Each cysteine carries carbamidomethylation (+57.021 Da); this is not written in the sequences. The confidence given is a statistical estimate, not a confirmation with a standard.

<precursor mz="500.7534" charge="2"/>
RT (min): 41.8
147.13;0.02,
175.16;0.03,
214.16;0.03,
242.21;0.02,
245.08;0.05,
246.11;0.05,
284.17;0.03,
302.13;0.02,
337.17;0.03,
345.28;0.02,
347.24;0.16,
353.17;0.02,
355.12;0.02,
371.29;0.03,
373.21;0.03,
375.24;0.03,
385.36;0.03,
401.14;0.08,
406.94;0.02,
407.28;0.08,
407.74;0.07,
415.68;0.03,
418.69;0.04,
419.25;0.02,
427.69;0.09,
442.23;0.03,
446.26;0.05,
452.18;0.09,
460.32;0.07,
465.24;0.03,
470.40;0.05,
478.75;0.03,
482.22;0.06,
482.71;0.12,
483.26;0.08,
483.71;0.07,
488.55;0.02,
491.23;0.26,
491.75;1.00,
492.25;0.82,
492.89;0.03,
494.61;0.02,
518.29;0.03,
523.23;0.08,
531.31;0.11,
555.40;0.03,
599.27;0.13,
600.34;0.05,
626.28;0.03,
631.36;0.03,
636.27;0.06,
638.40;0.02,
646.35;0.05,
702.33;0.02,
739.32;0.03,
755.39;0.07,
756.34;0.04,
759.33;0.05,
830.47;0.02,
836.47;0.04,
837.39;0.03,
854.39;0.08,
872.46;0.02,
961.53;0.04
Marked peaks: 491.75 [p-18^2+]; 347.24 [y3]; 531.31 [y5]; 452.18 [b5-18]; 854.39 [y9-17]; 523.23 [b6-18]; 460.32 [y4]; 755.39 [b8]; 636.27 [b7-18]; 646.35 [y6]; 756.34 [b8 isotope]; 337.17 [b4-18]; 284.17 [b3]; 175.16 [y1]; 355.12 [b4]
Putative peptide: EGPADAITAR [high]
Modified residues: none; Molecular formula: C41H69N13O16; Monoisotopic mass: 999.4985 Da; Precursor error: -6.3 ppm; Intensity explained: 39%; Backbone bonds with an ion: 7 of 9; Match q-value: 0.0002; Protein's organism: Prymnesium parvum; Precursor neutral mass: 999.492 Da

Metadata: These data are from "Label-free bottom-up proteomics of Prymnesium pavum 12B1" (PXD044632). The analysed material came from Prymnesium parvum. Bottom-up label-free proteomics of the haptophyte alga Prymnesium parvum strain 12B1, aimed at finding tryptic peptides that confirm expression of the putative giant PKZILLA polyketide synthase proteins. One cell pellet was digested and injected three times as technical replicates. Sample details: strain: 12B1; material: lyophilized cell pellet; extract: tryptic peptides (urea/SDS lysate). Digestion protease: trypsin. MS/MS on Orbitrap Fusion, fragmentation by CID. Expect fragment mass errors of up to 0.5 m/z.